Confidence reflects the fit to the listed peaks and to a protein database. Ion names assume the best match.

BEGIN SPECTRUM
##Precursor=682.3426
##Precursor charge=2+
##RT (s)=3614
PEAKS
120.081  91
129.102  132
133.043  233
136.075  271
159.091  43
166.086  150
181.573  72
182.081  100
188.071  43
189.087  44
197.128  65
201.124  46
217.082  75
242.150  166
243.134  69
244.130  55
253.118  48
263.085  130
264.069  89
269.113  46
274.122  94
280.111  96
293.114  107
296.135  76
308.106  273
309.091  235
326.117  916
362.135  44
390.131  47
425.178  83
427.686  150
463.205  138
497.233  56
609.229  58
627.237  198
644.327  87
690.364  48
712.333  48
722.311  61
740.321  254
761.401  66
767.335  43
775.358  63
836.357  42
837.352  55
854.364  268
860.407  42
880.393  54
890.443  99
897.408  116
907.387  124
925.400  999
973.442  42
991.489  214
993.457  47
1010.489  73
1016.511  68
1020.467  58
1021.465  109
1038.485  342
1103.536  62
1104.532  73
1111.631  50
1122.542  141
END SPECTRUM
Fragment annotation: 690.364 (y6) | 761.401 (y7) | 890.443 (y8) | 991.489 (y9) | 242.150 (b3) | 1016.511 (b10) | 1103.536 (b11) | 243.134 (y2-H2O) | 1104.532 (b11 iso1)
Best match: GAIMTEADKVSEL
Probability correct: 90%
Could also be: n/a
Calculated mass: 1362.6701 Da | Bonds covered: 7 of 12 | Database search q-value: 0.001 | Species: Homo sapiens | Precursor neutral mass: 1362.671 Da | Order not fixed by the main ion series: G1-I3, D8-V10, E12-L13

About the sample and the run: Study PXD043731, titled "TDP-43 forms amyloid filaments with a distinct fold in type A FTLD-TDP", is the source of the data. The analysed material came from Homo sapiens. The study determines cryo-EM structures of assembled TDP-43 filaments from prefrontal cortex of individuals with type A FTLD-TDP. Mass spectrometry of the sarkosyl-insoluble, pronase-treated filament fraction was used to identify post-translational modifications of assembled TDP-43. The two runs are STAGE-tip fractions of chymotryptic digests; there is no control group. Digestion enzyme: chymotrypsin. The spectra come from Orbitrap Eclipse, and fragmentation was by HCD.